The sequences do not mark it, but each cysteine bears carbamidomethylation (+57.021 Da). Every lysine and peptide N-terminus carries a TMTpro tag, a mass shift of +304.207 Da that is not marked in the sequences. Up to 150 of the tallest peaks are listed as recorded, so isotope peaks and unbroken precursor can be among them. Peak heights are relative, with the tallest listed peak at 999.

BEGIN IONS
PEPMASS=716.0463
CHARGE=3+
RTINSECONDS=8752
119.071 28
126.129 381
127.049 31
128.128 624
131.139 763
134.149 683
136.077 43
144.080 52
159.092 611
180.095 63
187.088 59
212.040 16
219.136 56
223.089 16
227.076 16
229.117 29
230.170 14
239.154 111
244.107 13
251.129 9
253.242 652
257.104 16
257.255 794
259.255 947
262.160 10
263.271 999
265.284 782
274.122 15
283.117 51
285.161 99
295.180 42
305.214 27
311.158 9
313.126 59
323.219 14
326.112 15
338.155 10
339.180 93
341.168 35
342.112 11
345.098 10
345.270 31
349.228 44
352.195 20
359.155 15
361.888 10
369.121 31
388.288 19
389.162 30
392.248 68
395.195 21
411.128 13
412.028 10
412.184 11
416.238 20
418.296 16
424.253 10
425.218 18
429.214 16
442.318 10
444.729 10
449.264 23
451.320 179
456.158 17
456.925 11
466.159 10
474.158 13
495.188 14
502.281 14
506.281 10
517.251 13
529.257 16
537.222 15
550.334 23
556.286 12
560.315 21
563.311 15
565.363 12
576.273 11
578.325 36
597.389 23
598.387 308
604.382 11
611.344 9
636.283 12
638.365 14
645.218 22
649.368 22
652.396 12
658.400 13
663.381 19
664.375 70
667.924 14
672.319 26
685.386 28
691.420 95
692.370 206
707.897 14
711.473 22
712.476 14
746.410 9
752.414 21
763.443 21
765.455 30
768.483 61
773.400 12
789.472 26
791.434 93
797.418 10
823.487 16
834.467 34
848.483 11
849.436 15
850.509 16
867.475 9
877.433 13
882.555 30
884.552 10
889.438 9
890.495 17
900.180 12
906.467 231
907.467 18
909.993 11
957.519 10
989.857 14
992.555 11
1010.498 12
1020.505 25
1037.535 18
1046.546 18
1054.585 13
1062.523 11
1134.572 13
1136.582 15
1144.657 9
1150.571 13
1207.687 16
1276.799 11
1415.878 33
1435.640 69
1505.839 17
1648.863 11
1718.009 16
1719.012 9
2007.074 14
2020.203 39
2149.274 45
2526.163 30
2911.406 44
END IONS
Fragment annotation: y1 +K (451.320), y2 +F (598.387), y3 +L (711.473), y4 +G (768.483), y7 +GDN (1054.585), b1 +S (392.248), b2 +W (578.325), b3 +N (692.370), b4 +V (791.434), b5 +D (906.467), b10 (1435.640), b2-H2O (560.315), b5-NH3 (889.438), a2 (550.334), a3 (664.375), a4 (763.443), internal DWGD (474.158), W immonium (159.092), whole tag (305.214), reporter (126.129), reporter (128.128), reporter (131.139), reporter (134.149), y3 iso1 (712.476), b5 iso1 (907.467)
Call: SWNVDWGDNGLFK 0.99
Molecular formula: C87[13C]14H146N20[15N]4O27
Monoisotopic mass: 2145.1140 Da
Bonds covered: 10 of 12
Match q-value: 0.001
Organism: Cricetulus griseus
Measured neutral mass: 2145.117 Da
Specificity: one end was not made by the enzyme
Order taken from the database: G7-N9

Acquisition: The sample under study is from Cricetulus griseus. Conditions of this sample: run type: fraction series; strain: CHO-K1 GS; material: cells; extract: tryptic peptides, high pH reversed-phase fraction; fraction: fraction 4. The digestion used trypsin. The experiment used timsTOF Pro as its mass spectrometer.